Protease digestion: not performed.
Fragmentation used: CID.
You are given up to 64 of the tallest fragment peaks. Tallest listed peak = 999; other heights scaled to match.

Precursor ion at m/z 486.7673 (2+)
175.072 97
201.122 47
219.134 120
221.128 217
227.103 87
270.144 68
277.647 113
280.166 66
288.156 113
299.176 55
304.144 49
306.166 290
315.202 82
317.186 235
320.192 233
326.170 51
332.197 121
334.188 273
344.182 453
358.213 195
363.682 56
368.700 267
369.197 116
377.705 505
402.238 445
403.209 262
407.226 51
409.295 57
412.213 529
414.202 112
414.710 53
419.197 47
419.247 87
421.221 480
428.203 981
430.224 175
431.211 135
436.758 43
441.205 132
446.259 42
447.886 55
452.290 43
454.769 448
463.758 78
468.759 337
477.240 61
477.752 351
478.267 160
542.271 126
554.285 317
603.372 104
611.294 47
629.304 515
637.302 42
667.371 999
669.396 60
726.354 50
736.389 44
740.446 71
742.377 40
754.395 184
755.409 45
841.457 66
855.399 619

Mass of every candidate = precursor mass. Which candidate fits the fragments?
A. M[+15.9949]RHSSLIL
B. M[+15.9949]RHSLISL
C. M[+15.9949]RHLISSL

C. Matched b and y fragment ions: 4 for A, 7 for B and 13 for C.

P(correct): 0.99
Fragment matches:
201.122	y2-H2O
219.134	y2
277.647	b4++
288.156	y3-H2O
304.144	b2
306.166	y3
334.188	b5++
368.700	b6-H2O++
377.705	b6++
412.213	b7-H2O++
419.247	y4
421.221	b7++
441.205	b3
454.769	precursor-CH4SO++
554.285	b4
603.372	b5-CH4SO
667.371	b5
669.396	y6
736.389	b6-H2O
754.395	b6
Likely co-fragmented peptide: FASHVSPEV (2+, m/z 486.74): y3 344.182, y4 431.211, b5 542.271, b6 629.304, b7 726.354, b8 855.399